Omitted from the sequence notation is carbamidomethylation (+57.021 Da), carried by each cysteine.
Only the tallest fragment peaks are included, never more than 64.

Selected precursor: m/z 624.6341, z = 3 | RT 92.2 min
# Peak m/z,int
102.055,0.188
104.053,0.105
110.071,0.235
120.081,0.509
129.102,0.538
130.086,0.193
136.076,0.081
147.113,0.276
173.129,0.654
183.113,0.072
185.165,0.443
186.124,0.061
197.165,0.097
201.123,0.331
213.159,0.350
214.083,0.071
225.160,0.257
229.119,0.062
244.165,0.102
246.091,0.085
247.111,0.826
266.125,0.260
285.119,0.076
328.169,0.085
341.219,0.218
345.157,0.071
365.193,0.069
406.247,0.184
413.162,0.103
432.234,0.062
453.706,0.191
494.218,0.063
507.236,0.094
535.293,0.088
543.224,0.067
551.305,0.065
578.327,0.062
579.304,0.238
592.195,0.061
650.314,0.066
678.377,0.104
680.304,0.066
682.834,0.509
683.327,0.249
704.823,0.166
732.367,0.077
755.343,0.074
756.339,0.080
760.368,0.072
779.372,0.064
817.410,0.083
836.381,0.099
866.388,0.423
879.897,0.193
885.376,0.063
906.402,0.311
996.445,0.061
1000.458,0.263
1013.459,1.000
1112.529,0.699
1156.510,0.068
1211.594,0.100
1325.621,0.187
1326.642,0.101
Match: LSGSAMNVVFSEDEMKK
Assignment confidence: almost certain
Lower-ranked matches: none close
Measured neutral mass: 1870.880 Da
Order taken from the database: G3-M6, M15-K16
Explained peaks:
- 102.06: imm. E
- 104.05: imm. M
- 120.08: imm. F
- 129.10: y1-H2O
- 130.09: y1-NH3
- 147.11: y1
- 173.13: a2
- 183.11: b2-H2O
- 201.12: b2
- 246.09: MN internal
- 345.16: MNV internal
- 406.25: y3
- 507.24: y8++
- 535.29: y4
- 650.31: y5
- 732.37: a8
- 755.34: y13-H2O++
- 760.37: b8
- 779.37: y6
- 836.38: y15++
- 866.39: y7
- 879.90: y16++
- 996.45: y8-NH3
- 1013.46: y8
- 1112.53: y9
- 1211.59: y10
- 1325.62: y11

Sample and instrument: Sample from Homo sapiens. Recorded for this sample: method: Q Exactive, LC-MS/MS. Fragmented by HCD.